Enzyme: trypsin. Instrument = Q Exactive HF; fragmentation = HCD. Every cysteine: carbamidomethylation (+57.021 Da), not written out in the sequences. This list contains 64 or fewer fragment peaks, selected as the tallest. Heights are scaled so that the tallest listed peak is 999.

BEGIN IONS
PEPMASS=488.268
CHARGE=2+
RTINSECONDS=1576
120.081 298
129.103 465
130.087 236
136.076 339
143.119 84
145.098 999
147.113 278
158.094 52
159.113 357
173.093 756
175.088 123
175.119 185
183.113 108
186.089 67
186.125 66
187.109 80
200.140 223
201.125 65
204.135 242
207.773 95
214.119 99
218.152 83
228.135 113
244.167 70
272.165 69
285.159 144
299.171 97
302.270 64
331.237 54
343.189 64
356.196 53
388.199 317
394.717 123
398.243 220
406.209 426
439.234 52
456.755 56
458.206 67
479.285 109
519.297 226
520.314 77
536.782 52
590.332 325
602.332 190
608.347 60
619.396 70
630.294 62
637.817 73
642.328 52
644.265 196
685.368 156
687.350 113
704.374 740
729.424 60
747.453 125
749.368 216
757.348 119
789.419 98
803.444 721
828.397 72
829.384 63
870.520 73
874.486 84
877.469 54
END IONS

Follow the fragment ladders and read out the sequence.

Precursor m/z = 488.268, charge = 2+, neutral mass = 974.521 Da.

The y ions, taken from the C-terminus, build up from water plus a proton (19.018):
y1 147.113: +128.095 = K
y2 204.135: +57.022 = G
y ion 406.209: +202.074 = possibly A + M, or D + S
y ion 519.297: +113.088 = L/I
y ion 590.332: +71.035 = A
y ion 704.374: +114.042 = N
y ion 803.444: +99.070 = V
y ion 874.486: +71.042 = A
Last y ion to MH+: 101.04 = T

b series | from N-terminus | start H+ (1.007):
b2 173.093: +172.086 = possibly A + T
b3 272.165: +99.072 = V

Partial sequence: TAVNAL[202.074 Da]GK. Mass does not tell L from I, so L stands for either.

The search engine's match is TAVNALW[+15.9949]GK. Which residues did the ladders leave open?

W[+15.9949] weighs 202.074, for the gap of 202.074.
Total: 974.519 Da calculated, 974.521 Da from the precursor.

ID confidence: strong, 90%
Fragment matches: y1-18 129.10 | y1-17 130.09 | a2 145.10 | y1 147.11 | internal NA-28 158.09 | b2 173.09 | internal NA 186.09 | y2-18 186.13 | y2-17 187.11 | y2 204.14 | internal VN 214.12 | a3 244.17 | b3 272.17 | internal AVN 285.16 | internal NAL 299.17 | internal AVNA 356.20 | y3-18 388.20 | internal VNAL 398.24 | y3 406.21 | b5-18 439.23 | y4 519.30 | y5 590.33 | y6-17 687.35 | y6 704.37 | y7 803.44 | y8 874.49